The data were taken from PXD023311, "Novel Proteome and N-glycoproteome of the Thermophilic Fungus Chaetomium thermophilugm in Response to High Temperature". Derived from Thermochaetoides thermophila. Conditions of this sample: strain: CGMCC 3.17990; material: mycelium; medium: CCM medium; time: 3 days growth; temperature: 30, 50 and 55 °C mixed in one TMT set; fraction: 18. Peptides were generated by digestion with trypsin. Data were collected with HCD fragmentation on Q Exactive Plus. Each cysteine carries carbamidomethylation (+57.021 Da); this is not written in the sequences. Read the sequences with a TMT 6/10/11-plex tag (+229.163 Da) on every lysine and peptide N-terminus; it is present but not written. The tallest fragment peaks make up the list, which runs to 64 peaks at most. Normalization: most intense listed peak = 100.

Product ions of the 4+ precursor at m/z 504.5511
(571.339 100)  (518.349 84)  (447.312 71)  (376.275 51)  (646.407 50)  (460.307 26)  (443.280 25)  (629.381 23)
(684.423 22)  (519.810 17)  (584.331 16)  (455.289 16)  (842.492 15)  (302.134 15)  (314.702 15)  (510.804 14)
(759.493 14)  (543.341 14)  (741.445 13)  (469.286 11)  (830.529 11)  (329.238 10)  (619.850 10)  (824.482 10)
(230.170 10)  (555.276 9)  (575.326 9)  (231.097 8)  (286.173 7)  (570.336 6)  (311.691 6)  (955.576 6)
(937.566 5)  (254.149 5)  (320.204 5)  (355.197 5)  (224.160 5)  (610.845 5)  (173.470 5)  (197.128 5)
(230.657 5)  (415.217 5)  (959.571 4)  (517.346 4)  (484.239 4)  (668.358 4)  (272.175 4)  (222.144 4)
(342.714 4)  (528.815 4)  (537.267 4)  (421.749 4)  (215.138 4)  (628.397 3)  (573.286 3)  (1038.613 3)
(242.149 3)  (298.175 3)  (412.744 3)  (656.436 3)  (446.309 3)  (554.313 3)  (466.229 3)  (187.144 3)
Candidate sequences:
1. VNQIGTLTEAIQAAK: confident, 99%
Modified residues: only the fixed ones
Formula: C83[13C]8H157N21[15N]2O27
Calculated monoisotopic mass: 2014.1828 Da
Intensity explained: 71%
Cleavages seen: 14 of 14
From protein: Enolase (CTHT_0067300, G0SGR6)
Order taken from the database: none
Ions assigned:
m/z 376.28: y1 +K
m/z 447.31: y2 +A
m/z 224.16: y2^2+
m/z 518.35: y3 +A
m/z 646.41: y4 +Q
m/z 759.49: y5 +I
m/z 830.53: y6 +A
m/z 959.57: y7 +E
m/z 329.24: b1 +V
m/z 443.28: b2 +N
m/z 571.34: b3 +Q
m/z 684.42: b4 +I
m/z 741.45: b5 +G
m/z 842.49: b6 +T
m/z 955.58: b7 +L
m/z 628.40: y4-H2O
m/z 629.38: y4-NH3
m/z 554.31: b3-NH3
m/z 824.48: b6-H2O
m/z 937.57: b7-H2O
m/z 1038.61: b8-H2O
m/z 543.34: a3
m/z 187.14: int TL-CO
m/z 197.13: int TL-H2O
m/z 215.14: int TL
m/z 231.10: int TE
m/z 242.15: int QI
m/z 302.13: int TEA
m/z 415.22: int LTEA
m/z 230.17: whole tag